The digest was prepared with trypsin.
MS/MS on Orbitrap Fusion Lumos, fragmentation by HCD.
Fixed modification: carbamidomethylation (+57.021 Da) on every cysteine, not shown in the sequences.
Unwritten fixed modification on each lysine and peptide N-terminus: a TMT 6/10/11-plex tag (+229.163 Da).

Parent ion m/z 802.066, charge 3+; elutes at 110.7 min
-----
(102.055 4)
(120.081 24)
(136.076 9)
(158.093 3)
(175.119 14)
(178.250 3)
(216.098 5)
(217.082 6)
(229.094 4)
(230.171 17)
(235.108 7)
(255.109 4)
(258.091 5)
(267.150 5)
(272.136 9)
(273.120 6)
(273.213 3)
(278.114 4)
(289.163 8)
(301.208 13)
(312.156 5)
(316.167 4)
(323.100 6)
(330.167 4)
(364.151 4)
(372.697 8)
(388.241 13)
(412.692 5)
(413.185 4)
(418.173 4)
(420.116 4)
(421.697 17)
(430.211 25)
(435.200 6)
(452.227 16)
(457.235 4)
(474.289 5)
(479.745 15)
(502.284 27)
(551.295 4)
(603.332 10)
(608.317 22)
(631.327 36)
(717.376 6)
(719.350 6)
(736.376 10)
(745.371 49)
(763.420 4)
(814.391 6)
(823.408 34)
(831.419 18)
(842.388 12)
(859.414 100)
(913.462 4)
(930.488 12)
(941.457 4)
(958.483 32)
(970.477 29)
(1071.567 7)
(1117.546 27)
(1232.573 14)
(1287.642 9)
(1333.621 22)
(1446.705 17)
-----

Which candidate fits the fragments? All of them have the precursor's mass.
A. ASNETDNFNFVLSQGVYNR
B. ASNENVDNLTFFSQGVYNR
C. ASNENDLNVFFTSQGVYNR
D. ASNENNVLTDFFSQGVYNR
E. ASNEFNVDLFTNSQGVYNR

ASNENNVLTDFFSQGVYNR, candidate D. The b and y ions that match come to 11 for A, 15 for B, 12 for C, 21 for D and 11 for E.

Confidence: 0.99
Peak identities: 102.055: imm. E, 120.081: imm. F, 136.076: imm. Y, 158.093: y1-17, 175.119: y1, 216.098: int SQ, 217.082: int TD, 229.094: int NN, 230.171: tag ion, 235.108: int FS, 255.109: int SQG-18, 272.136: y2-17, 273.120: int SQG, 273.213: a1, 278.114: int YN, 289.163: y2, 301.208: b1, 312.156: int LTD-18, 330.167: int LTD, 364.151: int TDF, 388.241: b2, 435.200: y3-17, 452.227: y3, 474.289: a3, 502.284: b3, 551.295: y4, 603.332: a4, 608.317: y5, 631.327: b4, 717.376: a5, 719.350: y6-17, 736.376: y6, 745.371: b5, 823.408: y7, 831.419: a6, 842.388: b6-17, 859.414: b6, 930.488: a7, 941.457: b7-17, 958.483: b7, 970.477: y8, 1071.567: b8, 1117.546: y9, 1232.573: y10, 1287.642: b10, 1333.621: y11, 1446.705: y12